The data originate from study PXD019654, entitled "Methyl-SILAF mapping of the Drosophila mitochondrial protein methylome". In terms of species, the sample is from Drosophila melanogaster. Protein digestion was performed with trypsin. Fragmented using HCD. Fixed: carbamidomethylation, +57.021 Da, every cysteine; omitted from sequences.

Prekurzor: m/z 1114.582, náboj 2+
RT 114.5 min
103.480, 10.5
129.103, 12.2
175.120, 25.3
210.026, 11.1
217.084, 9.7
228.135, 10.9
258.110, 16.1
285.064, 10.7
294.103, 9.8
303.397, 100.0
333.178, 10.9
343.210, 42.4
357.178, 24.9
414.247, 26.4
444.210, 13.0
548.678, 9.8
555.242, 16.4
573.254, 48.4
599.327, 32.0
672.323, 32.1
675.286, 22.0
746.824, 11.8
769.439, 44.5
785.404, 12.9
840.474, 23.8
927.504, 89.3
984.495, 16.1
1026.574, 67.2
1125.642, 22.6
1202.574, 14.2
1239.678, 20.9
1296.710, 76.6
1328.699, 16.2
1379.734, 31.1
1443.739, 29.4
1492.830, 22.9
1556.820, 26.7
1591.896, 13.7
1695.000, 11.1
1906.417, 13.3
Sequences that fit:
* TDVQEVIM[Oxidation]GNVVSAGLGQAPAR - probable, 90%
Modifications: oxidation on M8 | Intensity explained: 72% | Bond coverage: 16 of 21 | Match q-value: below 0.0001 | Protein match: Acetyl-CoA acetyltransferase 1, isoform A (Acat1, Q9W3N9) | Organism: Drosophila melanogaster | Observed mass: 2227.149 Da | Residues the ladder does not order: T1-D2, V3-Q4, G15-L16, G17-Q18, P20-A21
Peak identities: 175.12 = y1 | 343.21 = y3 | 414.25 = y4 | 599.33 = y6 | 769.44 = y8 | 840.47 = y9 | 927.50 = y10 | 1026.57 = y11 | 1125.64 = y12 | 1239.68 = y13 | 1296.71 = y14 | 1443.74 = y15 | 1556.82 = y16 | 217.08 = b2 | 444.21 = b4 | 573.25 = b5 | 672.32 = b6 | 785.40 = b7 | 1202.57 = b11 | 1492.83 = y16-CH4SO | 1591.90 = y17-CH4SO | 555.24 = b5-H2O | 228.14 = int(VQ) | 258.11 = int(QE) | 357.18 = int(VQE)